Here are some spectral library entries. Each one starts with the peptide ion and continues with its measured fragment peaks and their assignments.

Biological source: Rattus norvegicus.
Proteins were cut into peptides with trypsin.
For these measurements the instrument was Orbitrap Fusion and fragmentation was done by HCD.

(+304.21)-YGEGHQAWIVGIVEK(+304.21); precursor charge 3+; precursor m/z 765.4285
pico 120.081 intens. 20
pico 136.076 intens. 13 (imm(Y))
pico 155.093 intens. 13
pico 159.092 intens. 75 (imm(W))
pico 167.093 intens. 27 (internal GH-CO)
pico 169.133 intens. 24
pico 172.108 intens. 13 (internal QA-CO)
pico 173.498 intens. 84
pico 173.503 intens. 21
pico 175.119 intens. 20
pico 185.165 intens. 17
pico 195.088 intens. 20 (internal GH)
pico 200.103 intens. 31 (internal QA)
pico 230.170 intens. 90
pico 232.177 intens. 20
pico 233.180 intens. 54
pico 255.149 intens. 14
pico 258.124 intens. 22 (internal AW)
pico 266.125 intens. 18 (internal HQ)
pico 270.181 intens. 30 (internal IVG)
pico 272.175 intens. 29
pico 305.214 intens. 102 (intact tag)
pico 323.146 intens. 20 (internal GHQ)
pico 323.225 intens. 37
pico 337.161 intens. 11 (internal HQA)
pico 348.257 intens. 16
pico 369.156 intens. 13
pico 386.182 intens. 33 (internal QAW)
pico 388.288 intens. 42
pico 394.183 intens. 17 (internal GHQA)
pico 401.712 intens. 23
pico 404.282 intens. 17
pico 410.717 intens. 276
pico 415.176 intens. 12
pico 415.710 intens. 11 (b(5)-H2O^2)
pico 418.298 intens. 15
pico 419.257 intens. 12
pico 424.715 intens. 338 (b(5)^2)
pico 432.202 intens. 12
pico 432.726 intens. 19
pico 433.228 intens. 384
pico 440.283 intens. 12 (a(1))
pico 450.317 intens. 12
pico 451.320 intens. 299 (y(1))
pico 465.741 intens. 14
pico 468.277 intens. 63 (b(1))
pico 474.746 intens. 184
pico 479.739 intens. 54 (b(6)-H2O^2)
pico 488.243 intens. 26
pico 488.744 intens. 1000 (b(6)^2)
pico 501.752 intens. 35
pico 510.265 intens. 64
pico 515.257 intens. 52 (b(7)-H2O^2)
pico 515.750 intens. 33 (b(7)-NH3^2)
pico 522.357 intens. 16
pico 523.762 intens. 16
pico 524.262 intens. 983 (b(7)^2)
pico 525.299 intens. 27 (b(2))
pico 552.773 intens. 62
pico 558.773 intens. 13
pico 559.274 intens. 22
pico 561.331 intens. 15
pico 562.352 intens. 28 (y(2)-H2O)
pico 580.362 intens. 225 (y(2))
pico 594.299 intens. 21
pico 594.792 intens. 34
pico 595.307 intens. 94
pico 595.809 intens. 94
pico 603.305 intens. 186
pico 608.297 intens. 11 (b(8)-H2O^2)
pico 608.791 intens. 15 (b(8)-NH3^2)
pico 609.291 intens. 16 (b(8)-NH3^2 isotope)
pico 617.302 intens. 140 (b(8)^2)
pico 626.347 intens. 20 (a(3))
pico 632.319 intens. 17
pico 651.341 intens. 11
pico 654.342 intens. 121 (b(3))
pico 659.847 intens. 29
pico 671.367 intens. 12
pico 673.844 intens. 53 (b(9)^2)
pico 674.345 intens. 58 (b(9)^2 isotope)
pico 679.431 intens. 214 (y(3))
pico 711.363 intens. 248 (b(4))
pico 723.379 intens. 12 (b(10)^2)
pico 723.880 intens. 13 (b(10)^2 isotope)
pico 728.390 intens. 12
pico 751.890 intens. 19 (b(11)^2)
pico 752.390 intens. 22 (b(11)^2 isotope)
pico 792.515 intens. 47 (y(4))
pico 804.433 intens. 15
pico 820.427 intens. 52 (a(5))
pico 848.422 intens. 148 (b(5))
pico 849.536 intens. 188 (y(5))
pico 865.448 intens. 15
pico 948.605 intens. 129 (y(6))
pico 976.482 intens. 42 (b(6))
pico 1047.518 intens. 35 (b(7))
pico 1061.688 intens. 34 (y(7))
pico 1233.598 intens. 11 (b(8))
pico 1248.773 intens. 12
Posterior probability: 0.99

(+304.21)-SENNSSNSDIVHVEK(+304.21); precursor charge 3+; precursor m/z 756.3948
pico 166.061 intens. 56
pico 173.499 intens. 102
pico 175.119 intens. 80
pico 185.056 intens. 43
pico 201.123 intens. 47
pico 202.082 intens. 122 (internal NS)
pico 209.139 intens. 297 (internal VH-CO)
pico 220.108 intens. 45
pico 230.170 intens. 314
pico 232.177 intens. 62
pico 233.180 intens. 113
pico 237.134 intens. 352 (internal VH)
pico 272.172 intens. 40
pico 288.203 intens. 147
pico 289.114 intens. 38 (internal NSS)
pico 299.098 intens. 53 (internal NSD-H2O)
pico 305.214 intens. 308 (intact tag)
pico 317.109 intens. 43 (internal NSD)
pico 336.202 intens. 60 (internal VHV)
pico 348.166 intens. 155 (internal HVE-H2O)
pico 348.256 intens. 64
pico 350.218 intens. 57 (internal IVH)
pico 366.176 intens. 46 (internal HVE)
pico 375.191 intens. 83
pico 376.251 intens. 115
pico 376.287 intens. 62
pico 386.130 intens. 51
pico 388.288 intens. 167
pico 392.246 intens. 133 (b(1))
pico 398.131 intens. 39
pico 404.141 intens. 78 (internal SNSD)
pico 404.283 intens. 83
pico 408.748 intens. 480 (y(4)^2)
pico 409.701 intens. 92
pico 418.707 intens. 108
pico 444.212 intens. 45
pico 450.316 intens. 44
pico 451.320 intens. 800 (y(1))
pico 453.217 intens. 52
pico 489.335 intens. 78
pico 497.199 intens. 112
pico 521.289 intens. 181 (b(2))
pico 545.242 intens. 41
pico 548.372 intens. 39
pico 549.284 intens. 44
pico 554.247 intens. 53
pico 562.352 intens. 156 (y(2)-H2O)
pico 562.760 intens. 116
pico 564.405 intens. 36
pico 579.359 intens. 41
pico 580.362 intens. 1000 (y(2))
pico 593.750 intens. 37
pico 594.244 intens. 46
pico 602.262 intens. 38
pico 602.756 intens. 61
pico 611.761 intens. 68
pico 621.425 intens. 74
pico 633.352 intens. 69
pico 635.331 intens. 197 (b(3))
pico 662.371 intens. 35
pico 675.410 intens. 71
pico 678.429 intens. 41
pico 679.430 intens. 755 (y(3))
pico 707.401 intens. 155
pico 716.405 intens. 43
pico 723.419 intens. 45
pico 724.384 intens. 99
pico 724.422 intens. 91
pico 725.448 intens. 95
pico 738.341 intens. 258
pico 749.374 intens. 249 (b(4))
pico 762.395 intens. 37
pico 774.476 intens. 47
pico 794.879 intens. 94 (b(12)^2)
pico 816.489 intens. 500 (y(4))
pico 836.406 intens. 212 (b(5))
pico 879.509 intens. 41
pico 891.438 intens. 58
pico 905.429 intens. 40 (b(6)-H2O)
pico 915.558 intens. 157 (y(5))
pico 923.438 intens. 135 (b(6))
pico 948.459 intens. 43
pico 1022.530 intens. 43
pico 1023.535 intens. 43
pico 1037.482 intens. 59 (b(7))
pico 1047.518 intens. 41
pico 1054.023 intens. 62
pico 1056.529 intens. 84
pico 1061.543 intens. 55
pico 1108.579 intens. 44
pico 1222.516 intens. 92 (b(9)-NH3)
pico 1239.539 intens. 594 (b(9))
pico 1324.630 intens. 36 (a(10))
pico 1350.711 intens. 55
pico 1351.718 intens. 98
pico 1352.623 intens. 185 (b(10))
pico 1353.730 intens. 58
pico 1354.729 intens. 104
pico 1356.736 intens. 121
pico 1451.692 intens. 211 (b(11))
Posterior probability: 0.99

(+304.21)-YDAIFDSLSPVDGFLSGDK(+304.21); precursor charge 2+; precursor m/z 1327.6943
pico 120.081 intens. 38 (imm(F))
pico 169.133 intens. 34 (internal PV-CO)
pico 173.150 intens. 42
pico 173.499 intens. 181
pico 173.503 intens. 23
pico 175.119 intens. 34
pico 175.156 intens. 28
pico 179.170 intens. 37
pico 197.128 intens. 38 (internal PV)
pico 201.123 intens. 28 (internal SL)
pico 230.170 intens. 401
pico 232.177 intens. 65
pico 233.180 intens. 156
pico 248.193 intens. 35
pico 266.150 intens. 22
pico 304.230 intens. 30
pico 305.214 intens. 406 (intact tag)
pico 312.155 intens. 82 (internal PVD)
pico 320.124 intens. 51 (internal DGF)
pico 332.124 intens. 25 (internal FDS-H2O)
pico 350.134 intens. 43 (internal FDS)
pico 369.176 intens. 30 (internal PVDG)
pico 388.287 intens. 173
pico 399.187 intens. 28 (internal SPVD)
pico 418.298 intens. 34
pico 424.288 intens. 32
pico 440.282 intens. 194 (a(1))
pico 450.317 intens. 21
pico 451.319 intens. 959 (y(1))
pico 452.283 intens. 52
pico 456.208 intens. 23
pico 468.277 intens. 374 (b(1))
pico 485.304 intens. 48
pico 488.250 intens. 78
pico 511.319 intens. 25
pico 516.245 intens. 41 (internal PVDGF)
pico 548.372 intens. 222
pico 553.330 intens. 25
pico 566.346 intens. 128 (y(2))
pico 575.281 intens. 31
pico 582.301 intens. 39
pico 583.304 intens. 1000 (b(2))
pico 603.276 intens. 35
pico 623.368 intens. 370 (y(3))
pico 626.346 intens. 106 (a(3))
pico 653.338 intens. 24
pico 654.341 intens. 931 (b(3))
pico 662.415 intens. 37
pico 692.388 intens. 34 (y(4)-H2O)
pico 698.350 intens. 23
pico 710.399 intens. 592 (y(4))
pico 716.360 intens. 27
pico 723.365 intens. 23
pico 725.414 intens. 44
pico 739.430 intens. 168 (a(4))
pico 763.462 intens. 37
pico 766.424 intens. 23
pico 767.425 intens. 666 (b(4))
pico 796.453 intens. 29
pico 823.483 intens. 203 (y(5))
pico 847.503 intens. 21
pico 853.473 intens. 59
pico 867.438 intens. 26
pico 873.457 intens. 23
pico 886.497 intens. 41 (a(5))
pico 888.408 intens. 21
pico 889.407 intens. 23
pico 914.493 intens. 206 (b(5))
pico 931.523 intens. 22
pico 966.554 intens. 46
pico 970.553 intens. 35 (y(6))
pico 971.554 intens. 39 (y(6) isotope)
pico 1027.573 intens. 337 (y(7))
pico 1029.519 intens. 439 (b(6))
pico 1094.614 intens. 34
pico 1098.540 intens. 92 (b(7)-H2O)
pico 1116.552 intens. 211 (b(7))
pico 1142.599 intens. 121 (y(8))
pico 1183.606 intens. 25
pico 1193.681 intens. 28
pico 1201.638 intens. 58 (a(8))
pico 1211.626 intens. 80 (b(8)-H2O)
pico 1212.626 intens. 86 (b(8)-H2O isotope)
pico 1222.675 intens. 30
pico 1223.679 intens. 40
pico 1229.636 intens. 68 (b(8))
pico 1230.638 intens. 92 (b(8) isotope)
pico 1241.673 intens. 25 (y(9))
pico 1288.675 intens. 25 (a(9))
pico 1298.659 intens. 55 (b(9)-H2O)
pico 1299.659 intens. 61 (b(9)-H2O isotope)
pico 1316.666 intens. 122 (b(9))
pico 1317.671 intens. 126 (b(9) isotope)
pico 1338.720 intens. 169 (y(10))
pico 1339.723 intens. 201 (y(10) isotope)
pico 1425.752 intens. 52 (y(11))
pico 1426.757 intens. 91
pico 1625.873 intens. 25 (y(13))
pico 1628.823 intens. 34
pico 1741.905 intens. 28
Posterior probability: 0.99

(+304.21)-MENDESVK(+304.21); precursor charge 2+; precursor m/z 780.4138
pico 173.149 intens. 54
pico 173.499 intens. 134
pico 175.119 intens. 34
pico 176.159 intens. 43
pico 178.166 intens. 21
pico 179.170 intens. 58
pico 191.170 intens. 21
pico 222.157 intens. 26
pico 227.216 intens. 16
pico 229.167 intens. 19
pico 230.170 intens. 565
pico 232.177 intens. 135
pico 233.180 intens. 231
pico 246.156 intens. 46
pico 248.194 intens. 43
pico 262.151 intens. 18
pico 270.043 intens. 17
pico 290.184 intens. 16
pico 292.184 intens. 20
pico 296.205 intens. 18
pico 297.201 intens. 18
pico 304.230 intens. 19
pico 305.214 intens. 448 (intact tag)
pico 314.098 intens. 16
pico 341.109 intens. 19 (internal END-H2O)
pico 359.119 intens. 54 (internal END)
pico 360.256 intens. 24
pico 388.288 intens. 88
pico 408.168 intens. 17
pico 408.260 intens. 239 (a(1))
pico 420.241 intens. 35
pico 436.255 intens. 574 (b(1))
pico 443.456 intens. 21
pico 450.317 intens. 44
pico 451.320 intens. 1000 (y(1))
pico 477.282 intens. 20
pico 507.721 intens. 18
pico 537.302 intens. 99 (a(2))
pico 550.388 intens. 266 (y(2))
pico 565.297 intens. 295 (b(2))
pico 582.324 intens. 45
pico 606.325 intens. 20
pico 619.410 intens. 17 (y(3)-H2O)
pico 629.892 intens. 17
pico 637.420 intens. 435 (y(3))
pico 651.346 intens. 42 (a(3))
pico 679.340 intens. 201 (b(3))
pico 696.367 intens. 31
pico 697.350 intens. 19
pico 722.381 intens. 25
pico 735.674 intens. 17
pico 748.453 intens. 86 (y(4)-H2O)
pico 766.462 intens. 366 (y(4))
pico 771.410 intens. 64 (precursor-H2O^2)
pico 771.904 intens. 73 (precursor-NH3^2)
pico 793.366 intens. 23
pico 794.367 intens. 724 (b(4))
pico 864.460 intens. 20 (y(5)-NH3)
pico 881.489 intens. 122 (y(5))
pico 895.413 intens. 82 (a(5))
pico 923.409 intens. 425 (b(5))
pico 925.400 intens. 19
pico 940.509 intens. 21
pico 940.563 intens. 20
pico 978.503 intens. 32 (y(6)-NH3)
pico 982.447 intens. 84 (a(6))
pico 992.431 intens. 147 (b(6)-H2O)
pico 995.531 intens. 121 (y(6))
pico 1010.441 intens. 428 (b(6))
pico 1076.028 intens. 18
pico 1081.514 intens. 118 (a(7))
pico 1091.500 intens. 138 (b(7)-H2O)
pico 1094.480 intens. 27
pico 1106.565 intens. 32 (y(7)-H2O)
pico 1109.510 intens. 259 (b(7))
pico 1124.574 intens. 131 (y(7))
pico 1127.519 intens. 54
pico 1166.508 intens. 22
pico 1173.529 intens. 25
pico 1175.544 intens. 30
pico 1255.616 intens. 90
pico 1327.649 intens. 24
pico 1330.658 intens. 102
pico 1337.176 intens. 23
pico 1369.671 intens. 39
pico 1374.664 intens. 18
pico 1380.679 intens. 28
pico 1381.667 intens. 60
pico 1382.666 intens. 63
pico 1384.681 intens. 46
pico 1385.678 intens. 62
pico 1386.689 intens. 88
pico 1387.688 intens. 91
pico 1398.687 intens. 228
pico 1399.687 intens. 380
pico 1402.696 intens. 328
pico 1403.700 intens. 372
pico 1404.704 intens. 502
pico 1429.685 intens. 22
pico 1526.824 intens. 20
Posterior probability: 0.99

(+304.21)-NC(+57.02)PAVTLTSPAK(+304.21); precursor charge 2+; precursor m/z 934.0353
pico 138.055 intens. 57
pico 169.097 intens. 77 (internal PA)
pico 173.149 intens. 53
pico 173.497 intens. 91
pico 173.502 intens. 145
pico 175.119 intens. 51
pico 212.102 intens. 34
pico 228.047 intens. 32
pico 230.170 intens. 572
pico 232.177 intens. 115
pico 233.180 intens. 164
pico 233.796 intens. 33
pico 248.193 intens. 37
pico 268.165 intens. 52 (internal PAV)
pico 305.214 intens. 379 (intact tag)
pico 310.151 intens. 52
pico 323.225 intens. 62
pico 329.127 intens. 99 (internal C(+57.02)PA)
pico 338.146 intens. 102
pico 344.813 intens. 35
pico 351.202 intens. 86
pico 369.212 intens. 38 (internal PAVT)
pico 374.192 intens. 42
pico 376.288 intens. 34
pico 388.288 intens. 145
pico 391.262 intens. 115 (a(1))
pico 407.168 intens. 51
pico 419.257 intens. 618 (b(1))
pico 420.242 intens. 64
pico 425.178 intens. 65
pico 428.196 intens. 43 (internal C(+57.02)PAV)
pico 433.273 intens. 38
pico 434.257 intens. 59
pico 436.284 intens. 64
pico 444.287 intens. 45
pico 451.228 intens. 37
pico 451.320 intens. 775 (y(1))
pico 464.289 intens. 35
pico 474.249 intens. 38
pico 478.204 intens. 84
pico 488.279 intens. 66
pico 496.214 intens. 73
pico 521.288 intens. 38
pico 522.356 intens. 83 (y(2))
pico 540.203 intens. 35
pico 548.373 intens. 86
pico 551.292 intens. 410 (a(2))
pico 579.288 intens. 567 (b(2))
pico 585.330 intens. 45
pico 605.393 intens. 50
pico 609.298 intens. 80
pico 619.409 intens. 1000 (y(3))
pico 634.372 intens. 83
pico 640.380 intens. 75
pico 664.333 intens. 33
pico 676.342 intens. 63 (b(3))
pico 691.495 intens. 32
pico 706.441 intens. 407 (y(4))
pico 719.383 intens. 73 (a(4))
pico 730.353 intens. 35 (b(4)-NH3)
pico 747.377 intens. 456 (b(4))
pico 772.443 intens. 65
pico 782.427 intens. 37
pico 789.480 intens. 56 (y(5)-H2O)
pico 792.441 intens. 64
pico 807.488 intens. 226 (y(5))
pico 818.451 intens. 117 (a(5))
pico 846.445 intens. 397 (b(5))
pico 860.894 intens. 33
pico 903.464 intens. 57
pico 920.571 intens. 153 (y(6))
pico 925.528 intens. 46 (precursor-NH3^2)
pico 926.021 intens. 65
pico 929.484 intens. 54 (b(6)-H2O)
pico 930.484 intens. 66
pico 947.493 intens. 178 (b(6))
pico 1003.534 intens. 44
pico 1004.540 intens. 75
pico 1021.620 intens. 126 (y(7))
pico 1022.623 intens. 241
pico 1042.565 intens. 87 (b(7)-H2O)
pico 1060.576 intens. 105 (b(7))
pico 1061.579 intens. 131 (b(7) isotope)
pico 1121.631 intens. 35
pico 1121.693 intens. 39
pico 1144.615 intens. 58
pico 1161.625 intens. 80 (b(8))
pico 1162.628 intens. 165
pico 1213.630 intens. 34
pico 1230.643 intens. 82 (b(9)-H2O)
pico 1231.648 intens. 124 (b(9)-H2O isotope)
pico 1248.656 intens. 46 (b(9))
pico 1249.659 intens. 79
pico 1288.773 intens. 61 (y(10))
pico 1289.780 intens. 139
pico 1449.802 intens. 39
pico 1706.928 intens. 63
pico 1707.920 intens. 143
pico 1710.938 intens. 104
pico 1712.943 intens. 125
Posterior probability: 0.99